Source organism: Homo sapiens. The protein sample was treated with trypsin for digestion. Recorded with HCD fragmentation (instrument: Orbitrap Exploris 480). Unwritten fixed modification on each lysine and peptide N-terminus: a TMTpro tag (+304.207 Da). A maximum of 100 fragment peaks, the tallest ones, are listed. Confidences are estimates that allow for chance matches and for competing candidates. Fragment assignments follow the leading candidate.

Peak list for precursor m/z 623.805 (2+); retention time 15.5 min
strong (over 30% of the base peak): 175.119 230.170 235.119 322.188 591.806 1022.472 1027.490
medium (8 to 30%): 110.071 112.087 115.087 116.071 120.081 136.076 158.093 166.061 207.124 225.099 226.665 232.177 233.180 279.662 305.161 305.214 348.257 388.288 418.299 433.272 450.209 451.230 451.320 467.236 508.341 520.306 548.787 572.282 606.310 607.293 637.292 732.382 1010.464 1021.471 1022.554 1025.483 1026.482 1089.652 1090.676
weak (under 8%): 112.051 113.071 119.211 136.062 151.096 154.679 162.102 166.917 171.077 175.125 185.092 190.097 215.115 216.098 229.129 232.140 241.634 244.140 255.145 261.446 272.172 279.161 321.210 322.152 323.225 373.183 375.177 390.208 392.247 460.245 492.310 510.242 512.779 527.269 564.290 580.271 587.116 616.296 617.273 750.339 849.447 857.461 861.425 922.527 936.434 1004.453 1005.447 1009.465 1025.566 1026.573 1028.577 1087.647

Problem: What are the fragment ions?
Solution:
* 112.087 = immonium R-NH3
* 120.081 = immonium F
* 158.093 = y1-NH3
* 175.119 = y1
* 305.161 = y2-NH3
* 305.214 = cleaved tag
* 322.188 = y2
* 433.272 = b1
* 451.230 = y3
* 492.310 = a2
* 520.306 = b2
* 580.271 = y4
* 591.806 = parent-CH4SO(2+)
* 732.382 = b4-CH4SO
* 750.339 = y6-CH4SO
* 861.425 = b5-CH4SO

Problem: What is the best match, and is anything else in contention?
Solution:
#1 QSM[Oxidation]EEFR	near certain